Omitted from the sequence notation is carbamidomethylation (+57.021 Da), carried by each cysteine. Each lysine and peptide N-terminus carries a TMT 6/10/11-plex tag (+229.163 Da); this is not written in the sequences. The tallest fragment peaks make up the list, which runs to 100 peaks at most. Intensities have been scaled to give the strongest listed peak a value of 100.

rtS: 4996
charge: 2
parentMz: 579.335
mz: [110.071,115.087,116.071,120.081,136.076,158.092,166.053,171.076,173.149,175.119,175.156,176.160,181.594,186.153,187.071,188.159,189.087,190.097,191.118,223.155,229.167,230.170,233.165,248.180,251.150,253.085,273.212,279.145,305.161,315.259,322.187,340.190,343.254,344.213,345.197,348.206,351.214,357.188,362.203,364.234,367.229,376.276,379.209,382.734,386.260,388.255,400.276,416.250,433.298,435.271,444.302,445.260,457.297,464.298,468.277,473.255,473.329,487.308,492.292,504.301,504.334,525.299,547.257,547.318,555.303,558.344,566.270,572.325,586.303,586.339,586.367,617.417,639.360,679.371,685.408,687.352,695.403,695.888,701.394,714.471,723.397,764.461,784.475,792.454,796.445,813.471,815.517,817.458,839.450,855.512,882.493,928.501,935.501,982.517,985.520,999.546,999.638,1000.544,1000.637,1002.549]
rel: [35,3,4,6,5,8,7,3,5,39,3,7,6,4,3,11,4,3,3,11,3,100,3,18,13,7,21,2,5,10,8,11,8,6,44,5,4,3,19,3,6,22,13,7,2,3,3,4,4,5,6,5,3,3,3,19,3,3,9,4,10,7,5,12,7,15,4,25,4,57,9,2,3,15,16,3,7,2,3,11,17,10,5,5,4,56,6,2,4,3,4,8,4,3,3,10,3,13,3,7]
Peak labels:
y1+: 175.119
y2+: 322.187
y3+: 435.271
y4+: 572.325
y5+: 685.408
y7+: 813.471
b1+: 345.197
b3+: 473.255
b4+: 586.339
b5+: 723.397
b5++: 362.203
y1-NH3+: 158.092
y2-NH3+: 305.161
y4-NH3+: 555.303
y7-NH3+: 796.445
a3+: 445.260
a4+: 558.344
a5+: 695.403
int(IHI): 364.234
int(GAIH): 379.209
immonium H: 110.071
immonium F: 120.081
cleaved tag: 230.170
Likeliest peptide: N[Deamidated]GAIHIFR [99%]
Calculated mass: 1156.6556 Da
Share of listed intensity explained: 53%
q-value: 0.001

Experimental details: The sample was sourced from Sus scrofa domesticus. Recorded for this sample: material: lung tissue; tmt mix: control and hydrogen sulfide inhalation lung samples; fraction: fraction 4. Cleavage enzyme: trypsin. Data were collected with HCD fragmentation on Orbitrap Fusion Lumos.